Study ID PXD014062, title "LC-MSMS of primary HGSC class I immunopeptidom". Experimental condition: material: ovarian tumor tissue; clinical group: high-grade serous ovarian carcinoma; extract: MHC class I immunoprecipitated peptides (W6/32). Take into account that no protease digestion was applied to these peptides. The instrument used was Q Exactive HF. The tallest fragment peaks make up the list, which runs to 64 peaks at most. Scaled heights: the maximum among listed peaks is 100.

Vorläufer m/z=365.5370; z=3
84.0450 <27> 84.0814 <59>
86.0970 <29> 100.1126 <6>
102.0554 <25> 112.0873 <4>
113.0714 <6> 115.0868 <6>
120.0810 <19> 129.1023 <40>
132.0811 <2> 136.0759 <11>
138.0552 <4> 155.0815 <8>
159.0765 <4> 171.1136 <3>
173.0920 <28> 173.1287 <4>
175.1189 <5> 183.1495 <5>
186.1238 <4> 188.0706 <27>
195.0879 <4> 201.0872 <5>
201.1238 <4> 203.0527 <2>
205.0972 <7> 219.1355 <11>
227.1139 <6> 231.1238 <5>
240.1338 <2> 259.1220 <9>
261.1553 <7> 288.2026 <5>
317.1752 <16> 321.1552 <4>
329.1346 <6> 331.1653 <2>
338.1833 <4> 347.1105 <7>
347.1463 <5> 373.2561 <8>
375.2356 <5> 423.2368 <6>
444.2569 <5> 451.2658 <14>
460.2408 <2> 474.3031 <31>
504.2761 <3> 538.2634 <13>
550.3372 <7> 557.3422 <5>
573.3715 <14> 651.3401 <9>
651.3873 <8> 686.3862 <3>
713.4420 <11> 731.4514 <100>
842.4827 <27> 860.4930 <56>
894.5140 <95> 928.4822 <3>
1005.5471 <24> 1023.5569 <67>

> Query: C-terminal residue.
Tyrosine [Y].

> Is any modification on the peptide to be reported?
No, none to report.

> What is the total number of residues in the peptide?
A total of 9 residues.

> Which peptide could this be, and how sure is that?
1) AESRTVIRY, probability 0.99

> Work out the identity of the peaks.
y7 894.5140; y8 1023.5569; L/I immonium 86.0970; a2 173.0920; E-18 immonium 84.0450; E immonium 102.0554; y8-18 1005.5471; y3 451.2658; Y immonium 136.0759; y5 651.3873; y4 550.3372; b2 201.0872; int SRTV 444.2569; R-17 immonium 112.0873; y2-17 321.1552; y2 338.1833

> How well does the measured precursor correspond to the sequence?
Using the theoretical m/z of 365.5366, one obtains an error of +1.1 ppm.

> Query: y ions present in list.
y2, y3, y4, y5, y7 and y8.